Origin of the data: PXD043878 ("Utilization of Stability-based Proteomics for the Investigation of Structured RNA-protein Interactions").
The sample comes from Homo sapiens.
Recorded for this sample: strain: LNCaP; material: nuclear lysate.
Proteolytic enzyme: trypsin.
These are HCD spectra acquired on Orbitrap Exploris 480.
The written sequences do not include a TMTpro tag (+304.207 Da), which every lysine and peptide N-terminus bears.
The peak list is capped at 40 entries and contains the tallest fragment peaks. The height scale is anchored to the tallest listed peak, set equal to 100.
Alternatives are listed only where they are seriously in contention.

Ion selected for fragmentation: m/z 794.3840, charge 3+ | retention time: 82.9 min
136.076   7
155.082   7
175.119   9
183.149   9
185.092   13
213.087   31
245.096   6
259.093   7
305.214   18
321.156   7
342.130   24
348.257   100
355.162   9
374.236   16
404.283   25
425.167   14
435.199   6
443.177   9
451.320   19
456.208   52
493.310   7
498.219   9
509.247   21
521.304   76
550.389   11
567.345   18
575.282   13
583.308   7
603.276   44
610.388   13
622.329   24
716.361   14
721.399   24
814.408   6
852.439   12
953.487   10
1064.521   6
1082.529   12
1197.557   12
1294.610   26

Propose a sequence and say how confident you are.
C[+47.9847]FIEEIPDETMVIGNYR, 0.90

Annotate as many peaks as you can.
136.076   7 [imm. Y]
155.082   7 [unassigned]
175.119   9 [y1]
183.149   9 [unassigned]
185.092   13 [unassigned]
213.087   31 [unassigned]
245.096   6 [unassigned]
259.093   7 [unassigned]
305.214   18 [cleaved tag]
321.156   7 [y2-17]
342.130   24 [internal PDE]
348.257   100 [unassigned]
355.162   9 [unassigned]
374.236   16 [unassigned]
404.283   25 [unassigned]
425.167   14 [unassigned]
435.199   6 [y3-17]
443.177   9 [internal PDET]
451.320   19 [unassigned]
456.208   52 [b1]
493.310   7 [unassigned]
498.219   9 [unassigned]
509.247   21 [y4]
521.304   76 [unassigned]
550.389   11 [unassigned]
567.345   18 [unassigned]
575.282   13 [a2]
583.308   7 [unassigned]
603.276   44 [b2]
610.388   13 [unassigned]
622.329   24 [y5]
716.361   14 [b3]
721.399   24 [y6]
814.408   6 [unassigned]
852.439   12 [y7]
953.487   10 [y8]
1064.521   6 [y9-18]
1082.529   12 [y9]
1197.557   12 [y10]
1294.610   26 [y11]